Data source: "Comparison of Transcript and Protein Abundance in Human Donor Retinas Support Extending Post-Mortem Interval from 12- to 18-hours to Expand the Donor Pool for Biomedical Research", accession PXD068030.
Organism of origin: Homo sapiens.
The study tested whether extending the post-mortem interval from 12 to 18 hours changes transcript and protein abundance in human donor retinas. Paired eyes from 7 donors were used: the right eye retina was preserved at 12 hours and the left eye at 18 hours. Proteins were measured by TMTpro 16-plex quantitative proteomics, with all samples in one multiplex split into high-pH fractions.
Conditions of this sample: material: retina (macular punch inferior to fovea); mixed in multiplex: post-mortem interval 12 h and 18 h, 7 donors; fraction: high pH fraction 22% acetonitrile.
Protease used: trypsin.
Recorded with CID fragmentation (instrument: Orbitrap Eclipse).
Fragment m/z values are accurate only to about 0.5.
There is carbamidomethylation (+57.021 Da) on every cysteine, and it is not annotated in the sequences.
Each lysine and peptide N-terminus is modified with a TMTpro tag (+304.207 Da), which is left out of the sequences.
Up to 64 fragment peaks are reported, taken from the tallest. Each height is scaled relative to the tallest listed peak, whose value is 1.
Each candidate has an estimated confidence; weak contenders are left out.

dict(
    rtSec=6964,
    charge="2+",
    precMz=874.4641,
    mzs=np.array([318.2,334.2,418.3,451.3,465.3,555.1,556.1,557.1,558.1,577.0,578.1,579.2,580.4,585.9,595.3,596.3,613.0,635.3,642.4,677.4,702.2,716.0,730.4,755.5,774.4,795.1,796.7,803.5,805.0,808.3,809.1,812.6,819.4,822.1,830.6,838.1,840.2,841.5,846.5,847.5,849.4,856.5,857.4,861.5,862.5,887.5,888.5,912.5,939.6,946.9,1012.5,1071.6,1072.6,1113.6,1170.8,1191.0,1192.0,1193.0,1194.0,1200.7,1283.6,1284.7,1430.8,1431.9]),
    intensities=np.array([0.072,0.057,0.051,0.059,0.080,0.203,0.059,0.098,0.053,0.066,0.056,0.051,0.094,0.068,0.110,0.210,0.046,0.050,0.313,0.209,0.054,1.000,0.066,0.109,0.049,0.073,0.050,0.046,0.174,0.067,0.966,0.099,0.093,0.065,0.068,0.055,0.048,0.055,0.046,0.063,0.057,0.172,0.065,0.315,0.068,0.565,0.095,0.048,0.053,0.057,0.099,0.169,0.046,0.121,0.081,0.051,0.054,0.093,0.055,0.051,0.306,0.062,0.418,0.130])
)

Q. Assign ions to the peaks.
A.
  318.2 y2
  334.2 a1
  465.3 y3
  635.3 y5
  677.4 b4
  774.4 b5
  861.5 y7
  862.5 y7 iso1
  887.5 b6
  888.5 b6 iso1
  1071.6 y9
  1072.6 y9 iso1
  1113.6 b8
  1170.8 b9
  1200.7 y10
  1283.6 b10
  1284.7 b10 iso1
  1430.8 b11
  1431.9 b11 iso1

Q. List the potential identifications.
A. {"GGEEPLPEGLFWL": "99%"}